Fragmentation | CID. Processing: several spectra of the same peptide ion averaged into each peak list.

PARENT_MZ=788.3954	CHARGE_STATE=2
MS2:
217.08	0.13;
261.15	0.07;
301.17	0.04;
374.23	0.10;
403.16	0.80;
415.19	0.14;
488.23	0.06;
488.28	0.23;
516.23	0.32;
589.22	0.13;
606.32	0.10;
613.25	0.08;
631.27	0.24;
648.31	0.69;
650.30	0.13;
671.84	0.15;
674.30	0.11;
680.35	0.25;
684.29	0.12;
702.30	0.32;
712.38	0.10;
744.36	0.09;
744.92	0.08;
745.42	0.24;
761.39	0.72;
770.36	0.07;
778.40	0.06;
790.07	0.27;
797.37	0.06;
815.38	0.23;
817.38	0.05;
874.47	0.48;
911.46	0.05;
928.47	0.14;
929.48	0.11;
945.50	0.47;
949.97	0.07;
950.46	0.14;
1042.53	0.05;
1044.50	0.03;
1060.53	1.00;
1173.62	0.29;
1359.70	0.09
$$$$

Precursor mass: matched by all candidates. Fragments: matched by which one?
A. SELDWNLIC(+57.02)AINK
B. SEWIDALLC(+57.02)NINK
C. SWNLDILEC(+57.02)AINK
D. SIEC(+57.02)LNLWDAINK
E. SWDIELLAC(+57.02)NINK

Option: B; peptide: SEWIDALLC(+57.02)NINK. b and y ion matches: 7 for A, 18 for B, 2 for C, 2 for D and 8 for E.

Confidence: firm
Assigned peaks: b2 = 217.08, y2 = 261.15, y3 = 374.23, b3 = 403.16, internal-WID = 415.19, y4 = 488.28, b4 = 516.23, b5-H2O = 613.25, b5 = 631.27, y5 = 648.31, y11-NH3(2+) = 671.84, a6 = 674.30, y11(2+) = 680.35, b6-H2O = 684.29, b6 = 702.30, y6-NH3 = 744.36, y6 = 761.39, b7-H2O = 797.37, b7 = 815.38, y7 = 874.47, b8 = 928.47, b8+i = 929.48, y8 = 945.50, y9 = 1060.53, y10 = 1173.62, y11 = 1359.70